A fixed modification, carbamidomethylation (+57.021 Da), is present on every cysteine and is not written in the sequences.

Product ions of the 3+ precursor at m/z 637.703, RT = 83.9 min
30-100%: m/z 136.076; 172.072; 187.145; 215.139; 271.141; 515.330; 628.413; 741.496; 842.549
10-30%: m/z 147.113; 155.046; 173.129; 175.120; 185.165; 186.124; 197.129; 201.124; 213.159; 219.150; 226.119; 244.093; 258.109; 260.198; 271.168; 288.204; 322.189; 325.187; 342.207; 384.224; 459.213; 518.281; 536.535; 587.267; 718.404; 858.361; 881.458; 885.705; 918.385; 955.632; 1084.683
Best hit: GNVVLTDQELTILNILR
Probability: 0.99
Competing matches: nothing close
Molecular formula: C84H147N23O27; Cleavages seen: 10 of 16; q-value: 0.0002; Observed mass: 1910.087 Da
Interpreted peaks: b2-NH3 (155.046) | b2 (172.072) | y1 (175.120) | internal-VL-CO (185.165) | internal-LT-CO (187.145) | internal-LT-H2O (197.129) | internal-VL (213.159) | internal-LT (215.139) | internal-DQ (244.093) | internal-QE (258.109) | b3 (271.141) | y2 (288.204) | y4 (515.330) | y5 (628.413) | y6 (741.496) | y7 (842.549) | y8 (955.632) | y9 (1084.683)

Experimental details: Enzymatic digestion was performed using trypsin. MS2 fragmentation method: HCD.